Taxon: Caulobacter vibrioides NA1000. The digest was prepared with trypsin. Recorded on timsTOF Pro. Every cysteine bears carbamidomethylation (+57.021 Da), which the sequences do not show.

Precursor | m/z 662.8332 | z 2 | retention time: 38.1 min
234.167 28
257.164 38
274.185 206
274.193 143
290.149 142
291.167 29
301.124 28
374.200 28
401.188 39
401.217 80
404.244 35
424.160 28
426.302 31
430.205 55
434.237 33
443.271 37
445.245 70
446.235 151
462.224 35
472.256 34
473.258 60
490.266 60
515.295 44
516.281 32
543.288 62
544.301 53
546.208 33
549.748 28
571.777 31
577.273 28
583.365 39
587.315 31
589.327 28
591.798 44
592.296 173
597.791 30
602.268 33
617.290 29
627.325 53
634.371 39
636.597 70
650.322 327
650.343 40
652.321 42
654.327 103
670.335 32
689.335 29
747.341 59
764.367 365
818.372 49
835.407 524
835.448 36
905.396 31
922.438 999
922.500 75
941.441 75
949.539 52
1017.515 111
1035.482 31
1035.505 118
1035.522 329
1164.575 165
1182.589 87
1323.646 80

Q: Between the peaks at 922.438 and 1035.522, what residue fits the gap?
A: A gap of 113.084 fits leucine or isoleucine (L/I), residue mass 113.084.

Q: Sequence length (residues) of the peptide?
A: 13 residues in total.

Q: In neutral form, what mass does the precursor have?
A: From (m/z − 1.00728) × 2 we get 1323.652 Da.

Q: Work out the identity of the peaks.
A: 274.19 [y2], 446.24 [y4], 650.32 [y6], 764.37 [y7], 835.41 [y8], 922.44 [y9], 1035.52 [y10], 1182.59 [y11], 591.80 [y11^2], 290.15 [b3], 490.27 [b5], 257.16 [y2-17], 747.34 [y7-17], 818.37 [y8-17], 1017.52 [y10-18], 1164.58 [y11-18], 472.26 [b5-18], 543.29 [b6-18], 654.33 [p-17^2]

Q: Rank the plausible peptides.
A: AAFLSANGFGDVR
Confidence: secure, 99%

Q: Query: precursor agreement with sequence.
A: The deviation from the calculated m/z of 662.8359 is -4.0 ppm.

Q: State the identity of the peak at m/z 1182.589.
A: m/z 1182.589 is labelled y11, which refers to the last 11 residues (FLSANGFGDVR), charge 1+.

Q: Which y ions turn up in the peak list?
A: y2, y4, y6, y7, y8, y9, y10 and y11.

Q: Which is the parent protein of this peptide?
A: N-acetylmuramate/N-acetylglucosamine kinase (amgK, Q9A2M2), residues 12 to 24.